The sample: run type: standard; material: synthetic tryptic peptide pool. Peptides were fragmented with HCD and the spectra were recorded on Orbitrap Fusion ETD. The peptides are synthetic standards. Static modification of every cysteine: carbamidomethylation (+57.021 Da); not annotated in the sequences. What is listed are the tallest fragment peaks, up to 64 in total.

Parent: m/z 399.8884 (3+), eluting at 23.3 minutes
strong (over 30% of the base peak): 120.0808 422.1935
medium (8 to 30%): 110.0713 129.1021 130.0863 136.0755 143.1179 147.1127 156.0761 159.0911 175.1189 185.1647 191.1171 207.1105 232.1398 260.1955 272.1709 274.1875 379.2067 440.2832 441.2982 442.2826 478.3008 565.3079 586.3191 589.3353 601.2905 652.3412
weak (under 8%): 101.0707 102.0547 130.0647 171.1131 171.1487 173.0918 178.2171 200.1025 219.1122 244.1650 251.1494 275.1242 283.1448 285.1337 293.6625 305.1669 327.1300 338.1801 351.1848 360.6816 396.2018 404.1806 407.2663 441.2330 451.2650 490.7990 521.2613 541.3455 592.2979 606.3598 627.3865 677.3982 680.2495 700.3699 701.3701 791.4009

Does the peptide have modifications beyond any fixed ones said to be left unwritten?
No, none.

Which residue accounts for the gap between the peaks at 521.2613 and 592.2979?
The match is alanine (A): gap 71.0366, residue mass 71.0371.

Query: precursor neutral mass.
1196.643 Da [(m/z − 1.00728) × 3].

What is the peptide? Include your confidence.
FHHVAQAFLK [very high]

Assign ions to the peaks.
y1+ 147.11; y2+ 260.20; y3+ 407.27; y4+ 478.30; y5+ 606.36; y6+ 677.40; b2+ 285.13; b3+ 422.19; b4+ 521.26; b5+ 592.30; b6++ 360.68; b7+ 791.40; b7++ 396.20; y1-H2O+ 129.10; y1-NH3+ 130.09; y5-NH3+ 589.34; b3-H2O+ 404.18; Imm-Q 101.07; Imm-H 110.07; Imm-F 120.08

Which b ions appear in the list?
b2, b3, b4, b5, b6 and b7.